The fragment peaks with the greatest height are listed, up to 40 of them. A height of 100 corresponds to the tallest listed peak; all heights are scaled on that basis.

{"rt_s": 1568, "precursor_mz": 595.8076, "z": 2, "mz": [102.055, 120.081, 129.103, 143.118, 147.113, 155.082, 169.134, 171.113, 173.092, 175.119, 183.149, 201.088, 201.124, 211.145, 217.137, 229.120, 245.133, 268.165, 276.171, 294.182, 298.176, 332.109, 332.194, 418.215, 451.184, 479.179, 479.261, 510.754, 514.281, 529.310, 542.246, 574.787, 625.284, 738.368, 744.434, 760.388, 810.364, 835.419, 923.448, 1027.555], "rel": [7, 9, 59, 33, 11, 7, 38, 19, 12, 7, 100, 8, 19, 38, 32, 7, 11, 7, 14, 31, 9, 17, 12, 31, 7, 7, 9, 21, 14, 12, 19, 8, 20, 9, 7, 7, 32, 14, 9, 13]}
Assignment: VAPLSEDFKGQ
Match confidence: 0.99
Mods: none | Chemical formula: C53H83N13O18 | Monoisotopic mass: 1189.5979 Da | Precursor error: +2.3 ppm | Bonds covered: 5 of 10 | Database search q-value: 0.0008 | Cleavage: one end was not made by the enzyme
What each peak is: 332.194 y3 +KGQ, 479.261 y4 +F, 810.364 y7 +SED, 923.448 y8 +L, 510.754 y9^2 +P, 171.113 b2 +VA, 268.165 b3 +P, 143.118 a2, 298.176 int(PLS), 332.109 int(SED), 479.179 int(SEDF), 542.246 int(PLSED), 102.055 E immonium, 120.081 F immonium

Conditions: The analysed material came from Salmo salar. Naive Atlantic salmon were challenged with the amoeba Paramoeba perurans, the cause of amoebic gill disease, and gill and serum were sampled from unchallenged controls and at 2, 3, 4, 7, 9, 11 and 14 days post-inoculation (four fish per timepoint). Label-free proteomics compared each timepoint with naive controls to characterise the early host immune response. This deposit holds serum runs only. The sample: material: blood serum. Cleaved with trypsin. MS instrument: Q Exactive | fragmentation: HCD.